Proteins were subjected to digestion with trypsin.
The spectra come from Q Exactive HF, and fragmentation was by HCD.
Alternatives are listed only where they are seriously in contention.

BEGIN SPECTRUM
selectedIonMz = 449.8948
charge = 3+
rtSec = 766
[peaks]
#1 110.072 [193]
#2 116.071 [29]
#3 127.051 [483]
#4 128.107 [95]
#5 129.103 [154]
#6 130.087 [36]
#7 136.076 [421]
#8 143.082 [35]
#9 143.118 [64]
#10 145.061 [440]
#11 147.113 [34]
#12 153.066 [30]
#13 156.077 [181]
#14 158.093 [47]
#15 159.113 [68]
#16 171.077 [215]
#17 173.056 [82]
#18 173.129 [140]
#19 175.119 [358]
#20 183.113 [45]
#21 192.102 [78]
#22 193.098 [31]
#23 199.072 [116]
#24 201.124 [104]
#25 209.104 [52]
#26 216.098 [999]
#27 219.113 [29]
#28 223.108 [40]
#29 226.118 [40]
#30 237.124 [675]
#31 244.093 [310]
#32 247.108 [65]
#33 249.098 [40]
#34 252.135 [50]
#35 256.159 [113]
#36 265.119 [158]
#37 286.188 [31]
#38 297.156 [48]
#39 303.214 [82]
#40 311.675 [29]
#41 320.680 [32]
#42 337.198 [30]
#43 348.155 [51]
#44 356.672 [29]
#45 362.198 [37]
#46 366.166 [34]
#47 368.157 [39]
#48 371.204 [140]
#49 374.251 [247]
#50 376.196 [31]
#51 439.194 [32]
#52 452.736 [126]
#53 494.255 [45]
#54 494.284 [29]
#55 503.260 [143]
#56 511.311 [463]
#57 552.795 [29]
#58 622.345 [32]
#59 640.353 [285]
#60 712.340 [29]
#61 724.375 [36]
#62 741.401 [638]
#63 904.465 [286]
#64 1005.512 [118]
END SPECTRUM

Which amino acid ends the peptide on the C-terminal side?
Arginine (R).

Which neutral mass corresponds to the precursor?
From (m/z − 1.00728) × 3 we get 1346.663 Da.

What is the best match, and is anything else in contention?
1) [Carbamidomethyl]-DAVTYTEHAKR (highly likely, 85%)

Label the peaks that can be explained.
y(1) (175.119); y(2) (303.214); y(3) (374.251); y(4) (511.311); y(4)²⁺ (256.159); y(5) (640.353); y(5)²⁺ (320.680); y(6) (741.401); y(6)²⁺ (371.204); y(7) (904.465); y(7)²⁺ (452.736); y(8) (1005.512); y(8)²⁺ (503.260); y(9)²⁺ (552.795); b(1) (173.056); b(2) (244.093); y(1)-NH3 (158.093); y(2)-NH3 (286.188); y(4)-NH3 (494.284); y(5)-H2O (622.345); y(5)-H2O²⁺ (311.675); y(6)-NH3 (724.375); y(6)-H2O²⁺ (362.198); y(8)-H2O²⁺ (494.255); a(1) (145.061); a(2) (216.098); int. VT-CO (173.129); int. VT-H2O (183.113); int. VT (201.124); int. HA (209.104); int. TY-CO (237.124); int. TY-H2O (247.108); int. TY (265.119); int. HAK (337.198); int. TYT-H2O (348.155); int. TYT (366.166); int. TEH (368.157); int. TEHA (439.194); immonium H (110.072); immonium Y (136.076)

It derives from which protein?
Histone H4 (H4c1, P62806), residues 69 to 79; number of other genes with the same peptide: 1.